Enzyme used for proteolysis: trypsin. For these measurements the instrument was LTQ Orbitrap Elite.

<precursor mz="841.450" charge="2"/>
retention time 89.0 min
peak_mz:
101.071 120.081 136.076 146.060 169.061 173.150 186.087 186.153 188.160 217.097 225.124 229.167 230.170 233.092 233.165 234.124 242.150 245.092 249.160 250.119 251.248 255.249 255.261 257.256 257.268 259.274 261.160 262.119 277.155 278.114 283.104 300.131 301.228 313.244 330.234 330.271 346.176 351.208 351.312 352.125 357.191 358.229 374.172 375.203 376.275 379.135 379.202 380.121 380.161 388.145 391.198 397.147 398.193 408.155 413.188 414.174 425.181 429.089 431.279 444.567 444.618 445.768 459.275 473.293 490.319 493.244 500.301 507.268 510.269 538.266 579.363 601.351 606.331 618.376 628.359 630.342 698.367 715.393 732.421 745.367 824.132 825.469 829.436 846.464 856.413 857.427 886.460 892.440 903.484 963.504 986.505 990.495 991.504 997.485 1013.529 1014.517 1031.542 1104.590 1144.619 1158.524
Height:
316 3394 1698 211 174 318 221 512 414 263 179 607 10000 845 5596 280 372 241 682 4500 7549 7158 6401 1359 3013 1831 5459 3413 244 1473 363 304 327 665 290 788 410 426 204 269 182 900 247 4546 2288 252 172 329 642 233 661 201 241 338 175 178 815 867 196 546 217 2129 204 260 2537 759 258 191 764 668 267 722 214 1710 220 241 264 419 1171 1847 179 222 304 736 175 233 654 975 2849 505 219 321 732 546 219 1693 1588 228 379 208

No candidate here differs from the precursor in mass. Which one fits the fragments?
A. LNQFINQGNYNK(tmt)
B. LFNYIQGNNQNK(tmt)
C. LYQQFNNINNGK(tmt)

LFNYIQGNNQNK(tmt), option B. Compare the matched b and y ions: 2 for A, 11 for B and 2 for C.

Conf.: 99%
Ions assigned:
101.071  immonium Q
120.081  immonium F
136.076  immonium Y
230.170  tag ion
233.165  a2
261.160  b2
300.131  int(QGN)
357.191  b3-H2O
375.203  b3
376.275  y1
391.198  int(NYI)
414.174  int(QGNN)
425.181  int(FNY)
473.293  y2-NH3
490.319  y2
510.269  a4
538.266  b4
601.351  y3-NH3
618.376  y3
715.393  y4-NH3
732.421  y4
829.436  y5-NH3
846.464  y5
886.460  y6-NH3
903.484  y6
1014.517  y7-NH3
1031.542  y7
1144.619  y8